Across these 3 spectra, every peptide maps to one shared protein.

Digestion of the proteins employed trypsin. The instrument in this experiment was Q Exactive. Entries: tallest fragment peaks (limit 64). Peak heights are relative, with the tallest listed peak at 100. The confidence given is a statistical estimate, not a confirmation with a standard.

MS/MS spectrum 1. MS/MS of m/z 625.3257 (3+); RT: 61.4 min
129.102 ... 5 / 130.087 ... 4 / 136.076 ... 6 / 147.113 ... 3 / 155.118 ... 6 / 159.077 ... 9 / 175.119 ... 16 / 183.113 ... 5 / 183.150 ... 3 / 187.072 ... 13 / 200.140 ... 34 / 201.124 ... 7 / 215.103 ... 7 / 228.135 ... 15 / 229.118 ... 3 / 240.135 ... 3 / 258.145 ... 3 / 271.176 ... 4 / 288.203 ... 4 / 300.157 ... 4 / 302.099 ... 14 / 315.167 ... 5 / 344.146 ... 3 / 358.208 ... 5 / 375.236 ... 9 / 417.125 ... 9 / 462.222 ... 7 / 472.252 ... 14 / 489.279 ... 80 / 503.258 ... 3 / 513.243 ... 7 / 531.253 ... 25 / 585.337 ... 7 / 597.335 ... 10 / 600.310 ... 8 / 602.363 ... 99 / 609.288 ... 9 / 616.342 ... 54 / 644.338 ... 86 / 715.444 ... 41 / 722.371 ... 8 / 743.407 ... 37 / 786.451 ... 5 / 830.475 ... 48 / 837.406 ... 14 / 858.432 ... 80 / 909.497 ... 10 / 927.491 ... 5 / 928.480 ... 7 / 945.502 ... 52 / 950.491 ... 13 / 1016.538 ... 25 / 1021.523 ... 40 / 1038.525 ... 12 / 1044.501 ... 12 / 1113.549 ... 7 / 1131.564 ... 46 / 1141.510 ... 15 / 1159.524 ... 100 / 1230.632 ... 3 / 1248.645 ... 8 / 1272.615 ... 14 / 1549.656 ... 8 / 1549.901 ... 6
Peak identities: 159.077: int. GT, 175.119: y1, 183.113: int. SL-H2O, 187.072: int. EG, 200.140: int. IN-CO, 201.124: int. SL, 215.103: int. VD, 228.135: int. IN, 229.118: int. DL, 271.176: y2-NH3, 288.203: y2, 302.099: int. DAD, 315.167: int. INS, 344.146: int. DDL, 358.208: y3-NH3, 375.236: y3, 417.125: int. DADD, 472.252: y4-NH3, 489.279: y4, 503.258: a5, 513.243: b5-H2O, 531.253: b5, 585.337: y5-NH3, 602.363: y5, 616.342: a6, 644.338: b6, 715.444: y6, 743.407: b7, 830.475: y7, 858.432: b8, 927.491: y8-H2O, 928.480: y8-NH3, 945.502: y8, 1016.538: y9, 1044.501: b10, 1113.549: y10-H2O, 1131.564: y10, 1141.510: b11-H2O, 1159.524: b11, 1230.632: y11, 1272.615: b12
Call: SREGTIVDADDLINSLR
How sure: 0.99

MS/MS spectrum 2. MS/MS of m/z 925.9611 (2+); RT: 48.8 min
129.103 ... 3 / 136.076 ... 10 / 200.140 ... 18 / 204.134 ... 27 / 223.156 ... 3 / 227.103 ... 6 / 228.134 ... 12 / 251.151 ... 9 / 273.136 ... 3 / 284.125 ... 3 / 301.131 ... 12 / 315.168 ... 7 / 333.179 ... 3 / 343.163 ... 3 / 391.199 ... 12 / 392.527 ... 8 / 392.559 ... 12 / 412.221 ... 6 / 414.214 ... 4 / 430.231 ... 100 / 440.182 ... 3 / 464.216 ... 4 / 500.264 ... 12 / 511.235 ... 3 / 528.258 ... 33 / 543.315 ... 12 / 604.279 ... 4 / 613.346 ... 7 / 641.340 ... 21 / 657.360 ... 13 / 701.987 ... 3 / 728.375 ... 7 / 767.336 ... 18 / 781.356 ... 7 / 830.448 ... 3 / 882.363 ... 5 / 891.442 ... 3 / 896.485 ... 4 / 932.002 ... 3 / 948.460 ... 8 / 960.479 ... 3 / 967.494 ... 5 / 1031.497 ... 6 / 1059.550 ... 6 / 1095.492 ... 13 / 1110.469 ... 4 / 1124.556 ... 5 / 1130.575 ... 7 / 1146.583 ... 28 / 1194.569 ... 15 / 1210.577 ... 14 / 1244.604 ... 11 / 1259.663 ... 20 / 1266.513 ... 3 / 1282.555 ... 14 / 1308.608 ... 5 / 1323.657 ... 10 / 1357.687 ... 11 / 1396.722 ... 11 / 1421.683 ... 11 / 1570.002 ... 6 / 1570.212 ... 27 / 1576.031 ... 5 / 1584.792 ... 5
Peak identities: 129.103: y1-H2O, 136.076: imm Y, 200.140: a2, 204.134: y2, 223.156: int. HL-CO, 227.103: int. PE, 228.134: b2, 251.151: int. HL, 273.136: int. YH-CO, 284.125: int. PEG, 301.131: int. YH, 315.168: y3-H2O, 333.179: y3, 391.199: b3, 412.221: y4-H2O, 414.214: int. LYH, 430.231: y4, 500.264: a4, 511.235: b4-NH3, 528.258: b4, 543.315: y5, 613.346: a5, 641.340: b5, 657.360: y6, 728.375: b6, 891.442: b7, 896.485: y9-CH4SO, 948.460: b8, 960.479: y9, 1031.497: b9-CH4SO, 1059.550: y10-CH4SO, 1095.492: b9, 1146.583: y11-CH4SO, 1194.569: b10, 1210.577: y11, 1244.604: b11-CH4SO, 1259.663: y12-CH4SO, 1308.608: b11, 1323.657: y12, 1357.687: b12-CH4SO, 1396.722: y13-CH4SO, 1421.683: b12
Call: NLYHLSYGM[Oxidation]VNLPEGK
How sure: 0.99

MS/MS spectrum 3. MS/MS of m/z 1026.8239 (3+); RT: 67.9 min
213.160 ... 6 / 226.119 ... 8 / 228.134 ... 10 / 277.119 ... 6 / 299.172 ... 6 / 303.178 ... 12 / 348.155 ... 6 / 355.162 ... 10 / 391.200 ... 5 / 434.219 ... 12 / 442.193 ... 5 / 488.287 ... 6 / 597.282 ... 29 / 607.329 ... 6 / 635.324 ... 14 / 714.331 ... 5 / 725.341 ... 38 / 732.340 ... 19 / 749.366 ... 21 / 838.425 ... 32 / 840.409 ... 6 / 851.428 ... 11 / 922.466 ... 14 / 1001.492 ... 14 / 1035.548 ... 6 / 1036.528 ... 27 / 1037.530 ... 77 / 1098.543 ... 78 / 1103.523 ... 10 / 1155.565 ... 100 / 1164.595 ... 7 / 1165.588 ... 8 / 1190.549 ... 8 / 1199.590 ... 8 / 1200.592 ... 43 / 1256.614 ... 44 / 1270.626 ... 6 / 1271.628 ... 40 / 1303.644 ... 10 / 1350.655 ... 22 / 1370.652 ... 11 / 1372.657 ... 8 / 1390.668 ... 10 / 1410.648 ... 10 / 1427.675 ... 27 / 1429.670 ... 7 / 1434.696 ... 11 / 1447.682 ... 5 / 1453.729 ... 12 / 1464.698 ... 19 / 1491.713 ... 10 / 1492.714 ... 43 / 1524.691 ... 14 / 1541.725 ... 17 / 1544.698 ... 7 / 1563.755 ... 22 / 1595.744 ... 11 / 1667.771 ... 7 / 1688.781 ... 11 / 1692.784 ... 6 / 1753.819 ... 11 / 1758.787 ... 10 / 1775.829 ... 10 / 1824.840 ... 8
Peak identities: 226.119: b2-H2O, 303.178: y3, 355.162: int. PQE, 434.219: y4, 442.193: int. PQES, 597.282: y5, 607.329: a5, 635.324: b5, 725.341: y6, 732.340: b6-NH3, 749.366: b6, 838.425: y7, 1001.492: y8, 1098.543: y9, 1103.523: b9, 1155.565: y10, 1190.549: b10, 1256.614: y11, 1303.644: b11, 1370.652: y12, 1372.657: b12-H2O, 1390.668: b12, 1410.648: y13-NH3, 1427.675: y13, 1524.691: y14-NH3, 1541.725: y14, 1688.781: y15, 1758.787: y16-NH3, 1775.829: y16
Call: KDMLFNPQESLSFNGNTGPYLQYMGAR
How sure: 0.99
Likely interfering peptide: VLFEAGYAYPVTMNATFR [z=2] - 213.160: b2, 840.409: y7, 851.428: b8, 1036.528: y9, 1199.590: y10, 1270.626: y11

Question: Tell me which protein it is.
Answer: Arginine--tRNA ligase (argS, A0AAE6IVN8, Treponema phagedenis).

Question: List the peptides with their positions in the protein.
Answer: NLYHLSYGMVNLPEGK (372-387), SREGTIVDADDLINSLR (390-406), KDMLFNPQESLSFNGNTGPYLQYMGAR (448-474).

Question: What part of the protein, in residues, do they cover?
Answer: 10% (60 of 590 residues).